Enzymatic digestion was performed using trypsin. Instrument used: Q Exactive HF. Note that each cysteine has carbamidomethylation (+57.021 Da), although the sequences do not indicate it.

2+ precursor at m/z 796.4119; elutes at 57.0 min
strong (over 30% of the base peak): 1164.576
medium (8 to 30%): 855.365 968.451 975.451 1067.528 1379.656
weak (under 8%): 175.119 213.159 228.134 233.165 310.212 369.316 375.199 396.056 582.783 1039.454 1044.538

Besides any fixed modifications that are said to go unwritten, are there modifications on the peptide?
No, none.

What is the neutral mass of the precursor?
Subtract 1.00728 from the m/z and multiply the result by 2: 1590.809 Da.

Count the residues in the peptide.
Length: 13 residues.

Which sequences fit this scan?
VLSQPVLCEYLDR
Estimated confidence: almost certain

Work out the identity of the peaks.
- y1, 175.12
- b2, 213.16
- int(PVL), 310.21
- y9^2, 582.78
- y6, 855.37
- y7, 968.45
- y8, 1067.53
- y9, 1164.58
- y11, 1379.66

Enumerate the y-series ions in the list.
y1, y6, y7, y8, y9 and y11.